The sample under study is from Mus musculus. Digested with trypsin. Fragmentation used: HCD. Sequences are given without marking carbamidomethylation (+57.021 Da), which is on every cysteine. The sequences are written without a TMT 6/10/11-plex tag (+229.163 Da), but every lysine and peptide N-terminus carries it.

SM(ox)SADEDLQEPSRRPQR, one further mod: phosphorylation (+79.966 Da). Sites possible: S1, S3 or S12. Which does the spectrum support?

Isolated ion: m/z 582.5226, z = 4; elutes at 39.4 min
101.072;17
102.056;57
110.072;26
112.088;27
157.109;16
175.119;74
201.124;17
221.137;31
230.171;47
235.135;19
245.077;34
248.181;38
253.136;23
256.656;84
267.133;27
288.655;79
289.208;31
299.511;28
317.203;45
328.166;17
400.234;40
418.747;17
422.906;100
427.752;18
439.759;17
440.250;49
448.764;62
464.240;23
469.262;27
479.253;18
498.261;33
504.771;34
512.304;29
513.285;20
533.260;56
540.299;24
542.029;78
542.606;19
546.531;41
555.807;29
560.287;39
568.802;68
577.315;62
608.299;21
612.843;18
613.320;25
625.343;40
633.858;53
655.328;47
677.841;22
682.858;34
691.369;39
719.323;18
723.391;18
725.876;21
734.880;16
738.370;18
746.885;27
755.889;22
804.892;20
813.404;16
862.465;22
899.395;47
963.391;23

Checked against b1 at 317.203 and b2 at 464.240: S3 fits, no fit for S1. On the basis of y10+++ at 422.906, y7++ at 448.764 and y9++ at 577.315, the site that fits is S3, not S12. It is on S3, making the peptide SM(ox)S(ph)ADEDLQEPSRRPQR.

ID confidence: 0.98
Fragment annotation: 175.12: y1; 400.23: y3; 448.76: y7++; 299.51: y7+++; 513.29: y8++; 577.32: y9++; 633.86: y10++; 422.91: y10+++; 691.37: y11++; 755.89: y12++; 813.40: y13++; 542.61: y13+++; 317.20: b1; 464.24: b2; 157.11: y1-H2O; 439.76: y7-H2O++; 440.25: y7-NH3++; 504.77: y8-NH3++; 568.80: y9-NH3++; 625.34: y10-NH3++; 682.86: y11-NH3++; 746.89: y12-H2O++; 804.89: y13-NH3++; 533.26: b3-H3PO4; 719.32: b5-H3PO4; 963.39: b7-H3PO4; 289.21: a1; 245.08: DE internal; 101.07: immonium Q; 102.06: immonium E; 112.09: immonium R-NH3; 230.17: intact tag